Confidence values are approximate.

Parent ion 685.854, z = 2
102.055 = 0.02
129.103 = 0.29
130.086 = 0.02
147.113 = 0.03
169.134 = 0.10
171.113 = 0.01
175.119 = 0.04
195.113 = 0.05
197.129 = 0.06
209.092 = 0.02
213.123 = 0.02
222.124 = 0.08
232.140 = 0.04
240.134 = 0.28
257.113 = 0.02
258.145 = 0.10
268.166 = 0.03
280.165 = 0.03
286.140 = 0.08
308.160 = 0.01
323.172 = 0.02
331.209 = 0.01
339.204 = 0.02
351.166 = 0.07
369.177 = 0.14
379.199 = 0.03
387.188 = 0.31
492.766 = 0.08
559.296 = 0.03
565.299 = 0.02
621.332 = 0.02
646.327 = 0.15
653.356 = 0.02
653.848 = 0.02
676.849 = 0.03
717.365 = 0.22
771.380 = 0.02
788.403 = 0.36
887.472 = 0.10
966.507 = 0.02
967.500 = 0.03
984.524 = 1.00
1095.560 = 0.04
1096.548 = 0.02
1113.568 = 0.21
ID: EKEPVAASNNVGR
Match confidence: 0.99
Mods: none
Elemental formula: C56H95N19O21
Residues the ladder does not order: none
Ions assigned: [(102.055, "a1"), (169.134, "int PV-CO"), (171.113, "int VA"), (175.119, "y1"), (197.129, "int PV"), (232.140, "y2"), (240.134, "b2-H2O"), (258.145, "b2"), (268.166, "int PVA"), (331.209, "y3"), (339.204, "int PVAA"), (369.177, "b3-H2O"), (387.188, "b3"), (492.766, "y10++"), (559.296, "y5"), (565.299, "b5-H2O"), (621.332, "y12++"), (646.327, "y6"), (676.849, "p-H2O++"), (717.365, "y7"), (771.380, "y8-NH3"), (788.403, "y8"), (887.472, "y9"), (966.507, "y10-H2O"), (967.500, "y10-NH3"), (984.524, "y10"), (1095.560, "y11-H2O"), (1096.548, "y11-NH3"), (1113.568, "y11")]

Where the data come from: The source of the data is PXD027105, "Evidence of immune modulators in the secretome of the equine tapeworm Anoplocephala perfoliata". Sample conditions: organism: Anoplocephala perfoliata; material: excretory-secretory products (culture supernatant of adult worms); medium: supplemented DMEM; time: 5 h in vitro maintenance. Protein cleavage by trypsin. The mass spectrometer was Q Exactive HF.